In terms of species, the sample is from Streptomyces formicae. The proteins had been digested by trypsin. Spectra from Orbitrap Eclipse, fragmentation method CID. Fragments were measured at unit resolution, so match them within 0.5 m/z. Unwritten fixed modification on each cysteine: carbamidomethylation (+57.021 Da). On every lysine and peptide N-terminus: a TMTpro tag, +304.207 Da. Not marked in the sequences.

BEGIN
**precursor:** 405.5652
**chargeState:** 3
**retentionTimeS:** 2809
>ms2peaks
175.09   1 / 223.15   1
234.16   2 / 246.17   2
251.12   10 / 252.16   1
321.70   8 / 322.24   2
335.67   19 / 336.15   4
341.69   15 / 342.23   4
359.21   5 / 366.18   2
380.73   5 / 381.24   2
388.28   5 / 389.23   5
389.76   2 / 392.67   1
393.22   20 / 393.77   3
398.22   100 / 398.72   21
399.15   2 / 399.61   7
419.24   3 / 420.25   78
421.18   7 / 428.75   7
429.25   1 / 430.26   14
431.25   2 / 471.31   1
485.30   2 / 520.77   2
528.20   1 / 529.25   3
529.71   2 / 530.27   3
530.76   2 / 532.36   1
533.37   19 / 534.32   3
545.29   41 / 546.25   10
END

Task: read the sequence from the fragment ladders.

From precursor m/z 405.5652 and charge 3+, the neutral mass comes to 1213.674 Da.

y ladder as read from the C-terminus, with water plus a proton (19.018) as the base:
y(n) 359.21: +340.19 = unidentified residues
y(n) 430.26: +71.05 = A
y(n) 545.29: +115.03 = D
Spacing between the final y ion and MH+: 669.39 = unidentified residues

Beginning at a proton (1.007), read the b ions from the N-terminus:
b1 420.25: +419.24 = D with the terminal +304.21
b2 533.37: +113.12 = L/I

Across the two ladders, b 533.37 to the complement of y 545.29: 137.03 = H

Result: DLHDA(340.19 Da), incomplete where a mass is shown. Leu and Ile weigh the same, so both are written L.

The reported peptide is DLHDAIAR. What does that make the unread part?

340.19 = IAR (calculated 340.222)
Peptide mass: 1213.674 Da (calculated).

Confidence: high, 99%
Peak identities:
| m/z | ion |
|---|---|
| 398.22 | y7++ |
| 420.25 | b1 |
| 545.29 | y5 |
| 393.22 | b4++ |
| 335.67 | b3++ |
| 533.37 | b2 |
| 341.69 | y6++ |
| 430.26 | y4 |
| 546.25 | y5 iso1 |
| 428.75 | b5++ |
| 421.18 | b1 iso1 |
| 359.21 | y3 |
| 534.32 | b2 iso1 |
| 431.25 | y4 iso1 |